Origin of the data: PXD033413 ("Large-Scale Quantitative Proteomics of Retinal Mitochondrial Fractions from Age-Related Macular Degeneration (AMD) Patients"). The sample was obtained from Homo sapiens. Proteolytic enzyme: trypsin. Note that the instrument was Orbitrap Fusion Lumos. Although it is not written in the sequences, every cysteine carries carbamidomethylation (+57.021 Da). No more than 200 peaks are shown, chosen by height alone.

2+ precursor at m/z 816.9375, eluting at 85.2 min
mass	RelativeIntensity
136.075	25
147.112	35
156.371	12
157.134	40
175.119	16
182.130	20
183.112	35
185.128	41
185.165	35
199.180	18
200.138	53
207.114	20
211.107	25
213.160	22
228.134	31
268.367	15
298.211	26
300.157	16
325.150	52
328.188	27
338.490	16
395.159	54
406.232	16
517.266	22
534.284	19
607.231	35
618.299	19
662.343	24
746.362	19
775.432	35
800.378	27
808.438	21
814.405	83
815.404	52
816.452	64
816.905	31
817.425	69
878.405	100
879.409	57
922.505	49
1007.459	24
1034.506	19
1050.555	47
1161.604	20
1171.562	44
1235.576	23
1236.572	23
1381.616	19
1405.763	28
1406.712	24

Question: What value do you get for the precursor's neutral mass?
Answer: M = (m/z − 1.00728) × 2 = 1631.860 Da.

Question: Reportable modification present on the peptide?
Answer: No modifications to list.

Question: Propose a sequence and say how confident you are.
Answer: QVNLQQFIQQTGTK
Chance of being right: 0.99

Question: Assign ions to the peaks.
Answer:
147.112: y1
200.138: a2
211.107: b2-NH3
228.134: b2
325.150: b3-NH3
406.232: y4
517.266: y5-NH3
534.284: y5
662.343: y6
775.432: y7
808.438: precursor-NH3²⁺
922.505: y8
1050.555: y9
1161.604: y10-NH3
1405.763: y12